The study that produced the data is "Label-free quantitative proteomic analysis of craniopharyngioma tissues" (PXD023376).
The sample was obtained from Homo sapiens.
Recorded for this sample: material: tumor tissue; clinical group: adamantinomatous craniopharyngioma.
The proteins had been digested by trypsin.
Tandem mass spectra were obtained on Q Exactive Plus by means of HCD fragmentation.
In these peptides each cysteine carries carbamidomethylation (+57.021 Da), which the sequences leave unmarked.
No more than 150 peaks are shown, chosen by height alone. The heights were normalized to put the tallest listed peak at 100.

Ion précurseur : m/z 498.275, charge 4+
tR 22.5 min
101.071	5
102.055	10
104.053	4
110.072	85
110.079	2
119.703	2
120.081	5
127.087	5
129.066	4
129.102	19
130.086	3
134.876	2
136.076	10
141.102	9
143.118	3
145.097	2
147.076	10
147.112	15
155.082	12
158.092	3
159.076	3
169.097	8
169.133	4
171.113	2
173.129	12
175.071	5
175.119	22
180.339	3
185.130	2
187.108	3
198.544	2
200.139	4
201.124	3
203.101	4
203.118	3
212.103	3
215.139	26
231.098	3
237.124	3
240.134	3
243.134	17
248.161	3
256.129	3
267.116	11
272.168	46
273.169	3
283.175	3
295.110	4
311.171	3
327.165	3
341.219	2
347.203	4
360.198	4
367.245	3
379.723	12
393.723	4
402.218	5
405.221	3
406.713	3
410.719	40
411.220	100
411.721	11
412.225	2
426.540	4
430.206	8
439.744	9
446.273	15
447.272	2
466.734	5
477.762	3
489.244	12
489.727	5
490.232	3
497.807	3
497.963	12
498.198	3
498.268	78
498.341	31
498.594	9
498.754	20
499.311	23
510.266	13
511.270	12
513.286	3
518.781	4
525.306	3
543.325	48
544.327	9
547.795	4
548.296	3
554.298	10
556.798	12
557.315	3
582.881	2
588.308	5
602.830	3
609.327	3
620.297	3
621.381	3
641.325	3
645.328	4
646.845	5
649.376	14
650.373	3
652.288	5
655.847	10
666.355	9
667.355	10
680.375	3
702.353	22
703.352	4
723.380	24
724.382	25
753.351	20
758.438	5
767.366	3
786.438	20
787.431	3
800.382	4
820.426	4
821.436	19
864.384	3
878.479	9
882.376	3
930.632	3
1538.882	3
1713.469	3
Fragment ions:
- 175.119: y1 +R
- 446.273: y4 +SAI
- 543.325: y5 +P
- 272.168: y5++
- 680.375: y6 +H
- 878.479: y8 +PT
- 439.744: y8++
- 518.781: y10++ +AS
- 554.298: y11++ +A
- 602.830: y12++ +P
- 402.218: y12+++
- 406.713: y16++++
- 367.245: b3 +PIR
- 649.376: b6 +PGQ
- 786.438: b7 +H
- 393.723: b7++
- 477.762: b9++ +PA
- 513.286: b10++ +A
- 556.798: b11++ +S
- 655.847: b13++ +PT
- 724.382: b14++ +H
- 158.092: y1-NH3
- 525.306: y5-H2O
- 510.266: y10-NH3++
- 547.795: b11-H2O++
- 646.845: b13-H2O++
- 621.381: a6
- 758.438: a7
- 240.134: internal PAA
- 256.129: internal ASP
- 327.165: internal PAAS
- 101.071: imm. Q
- 110.072: imm. H
- 544.327: y5 M+1
- 548.296: b11-H2O++ M+1
Putative IDs:
- PIRPGQHPAASPTHPSAIR - 99%
Calculated mass: 1989.0657 Da
Intensity explained: 33%
Bond coverage: 11 of 18
Source protein: Kinesin-1 heavy chain (KIF5B, P33176)
Organism: Homo sapiens